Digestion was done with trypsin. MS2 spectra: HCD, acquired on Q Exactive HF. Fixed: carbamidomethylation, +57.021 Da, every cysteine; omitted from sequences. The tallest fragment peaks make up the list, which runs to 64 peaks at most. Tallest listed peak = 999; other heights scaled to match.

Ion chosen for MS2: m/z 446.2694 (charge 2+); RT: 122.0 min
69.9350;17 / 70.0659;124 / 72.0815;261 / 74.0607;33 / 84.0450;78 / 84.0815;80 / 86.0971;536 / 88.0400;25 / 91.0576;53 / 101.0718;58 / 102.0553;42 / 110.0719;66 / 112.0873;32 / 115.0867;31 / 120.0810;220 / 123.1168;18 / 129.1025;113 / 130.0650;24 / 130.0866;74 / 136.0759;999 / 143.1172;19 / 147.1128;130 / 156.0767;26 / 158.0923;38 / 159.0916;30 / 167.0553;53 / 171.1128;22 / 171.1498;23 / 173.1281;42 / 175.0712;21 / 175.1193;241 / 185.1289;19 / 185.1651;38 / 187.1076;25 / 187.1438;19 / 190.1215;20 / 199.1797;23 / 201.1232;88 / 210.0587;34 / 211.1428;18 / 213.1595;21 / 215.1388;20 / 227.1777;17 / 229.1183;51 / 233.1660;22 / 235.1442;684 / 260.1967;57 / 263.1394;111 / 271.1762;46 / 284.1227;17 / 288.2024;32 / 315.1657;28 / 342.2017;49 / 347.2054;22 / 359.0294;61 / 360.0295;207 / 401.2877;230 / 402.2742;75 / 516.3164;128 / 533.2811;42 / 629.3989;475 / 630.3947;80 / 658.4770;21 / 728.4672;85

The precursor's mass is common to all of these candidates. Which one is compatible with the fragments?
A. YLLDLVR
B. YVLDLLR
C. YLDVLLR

Best fit: B

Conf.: 0.99
Fragment ions: 72.0815 immonium V, 86.0971 immonium L/I, 88.0400 immonium D, 112.0873 immonium R-NH3, 136.0759 immonium Y, 158.0923 y1-NH3, 175.1193 y1, 185.1651 internal-VL-CO, 199.1797 internal-LL-CO, 201.1232 internal-LD-CO, 213.1595 internal-VL, 227.1777 internal-LL, 229.1183 internal-LD, 235.1442 a2, 263.1394 b2, 271.1762 y2-NH3, 288.2024 y2, 342.2017 internal-LDL, 401.2877 y3, 516.3164 y4, 629.3989 y5, 728.4672 y6